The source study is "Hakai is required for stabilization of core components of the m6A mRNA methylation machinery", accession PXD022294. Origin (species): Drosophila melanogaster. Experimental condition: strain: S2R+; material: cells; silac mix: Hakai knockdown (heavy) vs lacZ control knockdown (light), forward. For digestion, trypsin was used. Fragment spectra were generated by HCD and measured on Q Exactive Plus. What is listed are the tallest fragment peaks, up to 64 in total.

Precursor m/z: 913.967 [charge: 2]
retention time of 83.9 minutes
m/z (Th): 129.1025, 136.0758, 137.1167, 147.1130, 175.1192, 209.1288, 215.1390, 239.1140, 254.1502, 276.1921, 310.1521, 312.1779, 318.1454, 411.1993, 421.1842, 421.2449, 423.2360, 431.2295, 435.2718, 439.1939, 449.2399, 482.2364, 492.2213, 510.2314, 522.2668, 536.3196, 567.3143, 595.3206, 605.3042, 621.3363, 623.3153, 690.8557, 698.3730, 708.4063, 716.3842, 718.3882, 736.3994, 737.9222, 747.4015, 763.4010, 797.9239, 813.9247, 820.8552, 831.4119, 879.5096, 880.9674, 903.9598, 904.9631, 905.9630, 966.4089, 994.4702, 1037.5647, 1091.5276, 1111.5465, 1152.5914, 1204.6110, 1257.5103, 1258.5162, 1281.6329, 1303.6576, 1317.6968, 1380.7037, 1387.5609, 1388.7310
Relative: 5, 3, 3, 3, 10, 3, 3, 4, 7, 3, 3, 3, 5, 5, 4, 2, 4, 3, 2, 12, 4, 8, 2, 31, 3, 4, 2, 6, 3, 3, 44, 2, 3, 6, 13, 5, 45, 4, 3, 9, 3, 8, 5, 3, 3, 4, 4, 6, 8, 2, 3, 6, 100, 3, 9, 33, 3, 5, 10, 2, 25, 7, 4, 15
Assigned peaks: 175.1192 is y1 +R, 312.1779 is y2 +H, 716.3842 is y5 +QYL, 831.4119 is y6 +D, 994.4702 is y7 +Y, 1091.5276 is y8 +P, 1204.6110 is y9 +L, 1317.6968 is y10 +L, 1388.7310 is y11 +A, 763.4010 is y12++ +H, 813.9247 is y13++ +T, 439.1939 is b4, 510.2314 is b5 +A, 623.3153 is b6 +L, 736.3994 is b7 +L, 1111.5465 is b10 +PYD, 421.1842 is b4-H2O, 492.2213 is b5-H2O, 605.3042 is b6-H2O, 718.3882 is b7-H2O, 411.1993 is a4, 482.2364 is a5, 595.3206 is a6, 708.4063 is a7, 904.9631 is prec-H2O++, 239.1140 is internal TH, 310.1521 is internal THA, 423.2360 is internal THAL, 435.2718 is internal HALL, 136.0758 is imm Y
Best hit: AETHALLPYDQYLHR 0.99
Backbone bonds with an ion: 11 of 14
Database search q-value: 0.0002
Protein's organism: Drosophila melanogaster
Measured neutral mass: 1825.919 Da